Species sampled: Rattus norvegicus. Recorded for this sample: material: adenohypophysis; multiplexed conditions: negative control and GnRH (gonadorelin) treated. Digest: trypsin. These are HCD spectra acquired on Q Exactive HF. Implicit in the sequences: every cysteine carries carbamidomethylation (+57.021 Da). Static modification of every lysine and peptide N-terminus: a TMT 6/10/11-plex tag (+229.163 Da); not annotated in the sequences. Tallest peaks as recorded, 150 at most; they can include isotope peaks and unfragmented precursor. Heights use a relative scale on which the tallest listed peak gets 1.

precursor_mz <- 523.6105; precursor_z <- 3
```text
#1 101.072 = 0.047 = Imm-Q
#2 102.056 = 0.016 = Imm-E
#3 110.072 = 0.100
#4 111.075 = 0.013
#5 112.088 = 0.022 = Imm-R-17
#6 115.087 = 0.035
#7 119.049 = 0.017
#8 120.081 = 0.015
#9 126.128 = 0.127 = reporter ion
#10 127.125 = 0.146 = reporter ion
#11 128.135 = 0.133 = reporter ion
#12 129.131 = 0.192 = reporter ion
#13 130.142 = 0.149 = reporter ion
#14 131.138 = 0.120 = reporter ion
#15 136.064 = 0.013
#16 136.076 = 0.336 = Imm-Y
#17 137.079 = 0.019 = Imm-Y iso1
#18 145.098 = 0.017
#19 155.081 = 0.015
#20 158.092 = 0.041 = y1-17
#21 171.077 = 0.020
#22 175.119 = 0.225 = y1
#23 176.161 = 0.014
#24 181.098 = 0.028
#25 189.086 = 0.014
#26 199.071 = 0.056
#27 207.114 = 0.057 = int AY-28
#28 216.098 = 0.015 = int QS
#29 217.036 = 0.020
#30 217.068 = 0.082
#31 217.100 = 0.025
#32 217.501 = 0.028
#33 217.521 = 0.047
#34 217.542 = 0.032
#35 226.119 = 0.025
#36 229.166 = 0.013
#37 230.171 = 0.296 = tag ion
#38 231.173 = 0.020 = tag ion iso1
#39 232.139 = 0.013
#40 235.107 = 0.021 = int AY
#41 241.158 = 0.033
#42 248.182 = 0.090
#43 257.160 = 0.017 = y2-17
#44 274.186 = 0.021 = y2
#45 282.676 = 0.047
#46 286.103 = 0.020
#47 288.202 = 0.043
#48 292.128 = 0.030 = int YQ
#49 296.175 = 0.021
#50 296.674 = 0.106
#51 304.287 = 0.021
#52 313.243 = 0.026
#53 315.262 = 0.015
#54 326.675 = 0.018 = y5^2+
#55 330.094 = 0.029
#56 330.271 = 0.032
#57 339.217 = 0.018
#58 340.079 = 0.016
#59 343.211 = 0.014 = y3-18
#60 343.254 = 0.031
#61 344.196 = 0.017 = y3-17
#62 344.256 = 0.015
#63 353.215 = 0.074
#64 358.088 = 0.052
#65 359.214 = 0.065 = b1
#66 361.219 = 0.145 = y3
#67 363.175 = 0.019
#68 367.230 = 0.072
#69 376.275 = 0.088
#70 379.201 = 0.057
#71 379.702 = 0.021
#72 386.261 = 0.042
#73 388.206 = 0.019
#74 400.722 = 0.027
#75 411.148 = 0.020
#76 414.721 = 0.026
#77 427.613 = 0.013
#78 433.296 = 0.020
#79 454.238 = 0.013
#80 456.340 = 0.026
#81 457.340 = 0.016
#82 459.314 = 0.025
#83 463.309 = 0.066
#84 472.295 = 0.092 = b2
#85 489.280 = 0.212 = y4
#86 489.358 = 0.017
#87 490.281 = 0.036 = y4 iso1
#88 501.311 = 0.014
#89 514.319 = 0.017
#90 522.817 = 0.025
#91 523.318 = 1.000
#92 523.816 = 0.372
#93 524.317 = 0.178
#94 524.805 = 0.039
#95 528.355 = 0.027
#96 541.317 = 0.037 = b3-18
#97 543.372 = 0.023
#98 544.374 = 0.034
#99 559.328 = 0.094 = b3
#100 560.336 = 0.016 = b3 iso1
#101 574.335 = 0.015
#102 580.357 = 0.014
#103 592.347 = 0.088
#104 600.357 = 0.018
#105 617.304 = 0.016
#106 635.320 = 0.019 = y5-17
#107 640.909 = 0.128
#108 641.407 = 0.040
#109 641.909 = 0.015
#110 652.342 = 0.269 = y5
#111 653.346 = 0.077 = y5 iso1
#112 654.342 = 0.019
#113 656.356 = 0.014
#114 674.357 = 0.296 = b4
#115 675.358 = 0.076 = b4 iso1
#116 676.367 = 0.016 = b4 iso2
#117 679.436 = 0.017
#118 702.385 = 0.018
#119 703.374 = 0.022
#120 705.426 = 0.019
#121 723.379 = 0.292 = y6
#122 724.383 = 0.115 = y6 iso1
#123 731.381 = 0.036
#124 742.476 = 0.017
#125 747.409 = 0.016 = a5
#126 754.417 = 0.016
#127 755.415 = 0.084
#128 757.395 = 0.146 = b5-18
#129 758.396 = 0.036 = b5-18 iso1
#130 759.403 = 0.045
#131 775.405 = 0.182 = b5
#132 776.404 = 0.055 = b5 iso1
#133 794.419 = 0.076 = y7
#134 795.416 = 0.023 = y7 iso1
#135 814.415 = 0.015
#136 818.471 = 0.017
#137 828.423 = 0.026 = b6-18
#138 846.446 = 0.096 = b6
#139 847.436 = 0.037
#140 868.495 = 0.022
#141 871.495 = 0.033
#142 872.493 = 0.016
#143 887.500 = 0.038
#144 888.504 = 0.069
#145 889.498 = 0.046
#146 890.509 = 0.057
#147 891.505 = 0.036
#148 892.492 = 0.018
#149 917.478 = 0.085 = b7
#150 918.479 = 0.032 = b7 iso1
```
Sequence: ELSDTAAYQSVR (0.99)
Formula: C64[13C]4H110N17[15N]O24
Share of listed intensity explained: 50%
Backbone bonds with an ion: 11 of 11
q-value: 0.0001
Protein: Sialate O-acetylesterase (Siae, P82450)
Residues: 142-153
Taxon: Rattus norvegicus
Measured neutral mass: 1567.810 Da
Order not fixed by the main ion series: none